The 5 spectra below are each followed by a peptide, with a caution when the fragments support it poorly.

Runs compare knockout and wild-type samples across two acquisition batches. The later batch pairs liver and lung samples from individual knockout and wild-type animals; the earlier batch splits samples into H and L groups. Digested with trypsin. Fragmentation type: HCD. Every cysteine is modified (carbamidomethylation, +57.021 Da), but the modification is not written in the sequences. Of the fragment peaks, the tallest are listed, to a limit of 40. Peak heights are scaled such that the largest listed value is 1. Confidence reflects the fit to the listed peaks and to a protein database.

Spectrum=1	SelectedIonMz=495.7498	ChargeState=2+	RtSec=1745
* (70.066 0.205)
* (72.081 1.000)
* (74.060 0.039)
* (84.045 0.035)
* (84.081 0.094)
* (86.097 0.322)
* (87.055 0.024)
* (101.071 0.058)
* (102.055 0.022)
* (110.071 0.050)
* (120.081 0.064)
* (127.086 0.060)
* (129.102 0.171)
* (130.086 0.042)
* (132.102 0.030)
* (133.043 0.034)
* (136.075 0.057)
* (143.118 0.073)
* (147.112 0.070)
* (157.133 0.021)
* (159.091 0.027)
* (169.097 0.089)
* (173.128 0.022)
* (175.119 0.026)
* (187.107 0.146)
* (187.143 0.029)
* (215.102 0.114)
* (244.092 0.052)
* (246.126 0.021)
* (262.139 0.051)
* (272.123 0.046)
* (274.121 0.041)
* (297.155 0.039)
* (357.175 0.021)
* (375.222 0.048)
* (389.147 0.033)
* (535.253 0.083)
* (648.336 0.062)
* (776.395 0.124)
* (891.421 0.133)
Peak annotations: {"y1": 147.11, "y2": 262.14, "y3": 375.22, "y4": 535.25, "y5": 648.34, "y7": 776.40, "y8": 891.42, "b2": 215.10, "b3": 272.12, "y1-H2O": 129.10, "y1-NH3": 130.09, "a2": 187.11, "DGA internal": 244.09, "LC-CO internal": 246.13, "LC internal": 274.12, "DGAL internal": 357.18, "CLD internal": 389.15, "Imm-V": 72.08, "Imm-K-NH3": 84.08, "Imm-L/I": 86.10, "Imm-C(cam)": 133.04}
Assignment: VDGALCLDK, 0.99
Formula: C41H71N11O15S; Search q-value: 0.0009

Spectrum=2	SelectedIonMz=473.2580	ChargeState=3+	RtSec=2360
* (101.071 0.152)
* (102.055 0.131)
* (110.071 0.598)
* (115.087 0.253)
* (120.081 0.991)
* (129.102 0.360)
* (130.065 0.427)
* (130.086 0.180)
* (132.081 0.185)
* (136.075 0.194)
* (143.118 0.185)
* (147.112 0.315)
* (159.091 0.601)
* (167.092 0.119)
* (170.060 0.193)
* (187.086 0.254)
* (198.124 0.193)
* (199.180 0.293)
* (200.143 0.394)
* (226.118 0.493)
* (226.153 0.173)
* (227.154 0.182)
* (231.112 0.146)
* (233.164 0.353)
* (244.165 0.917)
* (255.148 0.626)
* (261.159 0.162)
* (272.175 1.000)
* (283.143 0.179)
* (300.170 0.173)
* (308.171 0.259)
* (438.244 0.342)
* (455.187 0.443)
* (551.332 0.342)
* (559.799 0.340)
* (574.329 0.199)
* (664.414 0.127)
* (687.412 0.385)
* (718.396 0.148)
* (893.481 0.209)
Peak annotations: {"y1": 147.11, "y2": 244.17, "y4": 438.24, "y5": 551.33, "y6": 664.41, "y8": 893.48, "y10^2": 559.80, "b2": 300.17, "y1-H2O": 129.10, "y1-NH3": 130.09, "y2-H2O": 226.15, "a2": 272.18, "LGH internal": 308.17, "PQND internal": 455.19, "Imm-Q": 101.07, "Imm-H": 110.07, "Imm-W": 159.09}
Assignment: WLPQNDLLGHPK, 0.75; alternatively WIPQNDLLGHPK, 0.25

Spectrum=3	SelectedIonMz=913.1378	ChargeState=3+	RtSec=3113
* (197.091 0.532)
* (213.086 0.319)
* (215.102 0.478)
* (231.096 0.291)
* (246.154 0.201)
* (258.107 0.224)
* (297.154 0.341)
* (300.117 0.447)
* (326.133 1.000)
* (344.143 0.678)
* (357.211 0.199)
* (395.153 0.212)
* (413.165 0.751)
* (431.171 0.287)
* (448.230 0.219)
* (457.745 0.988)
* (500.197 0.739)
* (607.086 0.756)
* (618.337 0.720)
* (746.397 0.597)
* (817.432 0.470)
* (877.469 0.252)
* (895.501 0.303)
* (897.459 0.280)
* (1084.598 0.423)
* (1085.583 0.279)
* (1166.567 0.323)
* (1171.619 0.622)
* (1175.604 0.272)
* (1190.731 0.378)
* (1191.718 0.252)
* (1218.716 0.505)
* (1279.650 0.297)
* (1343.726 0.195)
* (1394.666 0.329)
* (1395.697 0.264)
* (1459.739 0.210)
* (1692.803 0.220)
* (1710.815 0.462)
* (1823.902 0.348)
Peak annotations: {"y3": 448.23, "y5": 618.34, "y6": 746.40, "y7": 817.43, "y8^2": 457.75, "y10": 1084.60, "y11": 1171.62, "y13": 1343.73, "b2": 215.10, "b3": 344.14, "b4": 431.17, "b11": 1166.57, "b12": 1279.65, "b13": 1394.67, "b17": 1710.82, "b18": 1823.90, "y8-NH3": 897.46, "b2-H2O": 197.09, "b3-H2O": 326.13, "b4-H2O": 413.17, "b5-H2O": 500.20, "b17-H2O": 1692.80, "TE-H2O internal": 213.09, "TE internal": 231.10, "PAQ internal": 297.15}
Assignment: (ac)-ATESSPLTTHVLDTASGLPAQGLCLR, 0.90
Formula: C116H193N33O41S; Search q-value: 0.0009

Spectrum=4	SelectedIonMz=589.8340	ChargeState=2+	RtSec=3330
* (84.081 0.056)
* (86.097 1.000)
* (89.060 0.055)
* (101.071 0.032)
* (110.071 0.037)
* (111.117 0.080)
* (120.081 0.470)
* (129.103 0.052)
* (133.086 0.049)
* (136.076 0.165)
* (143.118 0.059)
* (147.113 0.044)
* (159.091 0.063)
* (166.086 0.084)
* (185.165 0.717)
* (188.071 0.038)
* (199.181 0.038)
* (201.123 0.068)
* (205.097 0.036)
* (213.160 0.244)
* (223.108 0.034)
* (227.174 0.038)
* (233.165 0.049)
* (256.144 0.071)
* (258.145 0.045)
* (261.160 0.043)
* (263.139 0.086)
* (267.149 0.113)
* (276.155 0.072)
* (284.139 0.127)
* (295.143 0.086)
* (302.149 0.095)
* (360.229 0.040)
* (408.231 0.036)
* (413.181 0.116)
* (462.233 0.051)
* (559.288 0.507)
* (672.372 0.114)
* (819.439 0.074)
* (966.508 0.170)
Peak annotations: {"y1": 147.11, "y2": 276.16, "y3": 462.23, "y4": 559.29, "y5": 672.37, "y6": 819.44, "y7": 966.51, "b2": 213.16, "b3": 360.23, "y1-H2O": 129.10, "y2-H2O": 258.15, "a2": 185.17, "IF-CO internal": 233.17, "PW-CO internal": 256.14, "IF internal": 261.16, "FF-CO internal": 267.15, "PW internal": 284.14, "FF internal": 295.14, "IFF internal": 408.23, "PWE internal": 413.18, "Imm-K-NH3": 84.08, "Imm-L/I": 86.10, "Imm-F": 120.08, "Imm-W": 159.09}
Assignment: VIFFLPWEK, 0.99
Formula: C62H87N11O12; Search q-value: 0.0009

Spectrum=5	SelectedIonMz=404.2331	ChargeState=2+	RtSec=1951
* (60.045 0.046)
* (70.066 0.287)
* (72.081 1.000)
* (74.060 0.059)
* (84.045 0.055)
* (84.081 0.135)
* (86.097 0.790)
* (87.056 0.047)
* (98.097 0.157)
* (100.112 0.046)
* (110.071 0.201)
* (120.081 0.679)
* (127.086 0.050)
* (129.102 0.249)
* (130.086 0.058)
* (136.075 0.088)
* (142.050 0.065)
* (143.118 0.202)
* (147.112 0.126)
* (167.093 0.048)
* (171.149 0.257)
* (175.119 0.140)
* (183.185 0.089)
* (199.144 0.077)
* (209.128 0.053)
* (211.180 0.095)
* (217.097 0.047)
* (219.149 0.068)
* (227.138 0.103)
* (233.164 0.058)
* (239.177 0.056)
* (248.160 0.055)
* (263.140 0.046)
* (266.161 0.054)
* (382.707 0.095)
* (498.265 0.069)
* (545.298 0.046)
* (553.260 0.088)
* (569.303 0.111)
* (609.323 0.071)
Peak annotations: {"y1": 147.11, "y2": 248.16, "y5": 609.32, "b2": 199.14, "y1-H2O": 129.10, "y1-NH3": 130.09, "a2": 171.15, "Imm-V": 72.08, "Imm-T": 74.06, "Imm-K-NH3": 84.08, "Imm-F": 120.08}
Assignment: VVDVFTK, 0.40